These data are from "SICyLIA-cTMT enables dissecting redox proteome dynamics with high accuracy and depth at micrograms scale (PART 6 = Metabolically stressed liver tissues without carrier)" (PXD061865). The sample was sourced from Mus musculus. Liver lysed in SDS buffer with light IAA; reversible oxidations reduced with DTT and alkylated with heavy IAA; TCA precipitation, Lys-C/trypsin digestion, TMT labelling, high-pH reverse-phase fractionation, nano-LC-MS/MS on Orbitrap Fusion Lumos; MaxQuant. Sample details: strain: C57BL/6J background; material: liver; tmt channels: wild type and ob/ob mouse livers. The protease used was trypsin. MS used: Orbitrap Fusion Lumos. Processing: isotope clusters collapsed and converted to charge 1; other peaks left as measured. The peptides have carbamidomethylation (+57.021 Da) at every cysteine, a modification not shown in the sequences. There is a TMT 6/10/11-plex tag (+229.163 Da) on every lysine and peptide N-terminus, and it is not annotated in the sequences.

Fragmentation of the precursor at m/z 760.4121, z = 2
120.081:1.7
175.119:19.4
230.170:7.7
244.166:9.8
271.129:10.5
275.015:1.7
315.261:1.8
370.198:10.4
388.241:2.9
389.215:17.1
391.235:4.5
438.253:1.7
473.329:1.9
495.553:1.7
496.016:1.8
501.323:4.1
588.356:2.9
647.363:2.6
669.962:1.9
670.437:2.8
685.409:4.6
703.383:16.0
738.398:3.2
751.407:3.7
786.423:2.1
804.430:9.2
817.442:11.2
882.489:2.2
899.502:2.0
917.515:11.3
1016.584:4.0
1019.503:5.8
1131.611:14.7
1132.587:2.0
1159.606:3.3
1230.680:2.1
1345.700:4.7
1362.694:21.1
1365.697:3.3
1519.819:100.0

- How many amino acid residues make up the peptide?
  Residues: 12.

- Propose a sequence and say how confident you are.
  GTISDTIVDVDR
Certainty: almost certain, 99%
Not ruled out: none

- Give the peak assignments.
  y(1)+ at 175.12, y(3)+ at 389.22, y(7)+ at 817.44, y(9)+ at 1019.50, y(10)+ at 1132.59, b(2)+ at 388.24, b(3)+ at 501.32, b(4)+ at 588.36, b(5)+ at 703.38, b(6)+ at 804.43, b(7)+ at 917.52, b(8)+ at 1016.58, b(9)+ at 1131.61, b(10)+ at 1230.68, b(11)+ at 1345.70, b(6)-H2O+ at 786.42, b(7)-H2O+ at 899.50, a(3)+ at 473.33, parent-H2O++ at 751.41, parent+ at 1519.82, tag ion at 230.17

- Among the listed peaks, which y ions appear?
  y1, y3, y7, y9 and y10.

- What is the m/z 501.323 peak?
  It is b(3)+ at m/z 501.323: the first 3 residues (GTI), charge 1+.

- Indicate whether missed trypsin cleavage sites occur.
  There are none.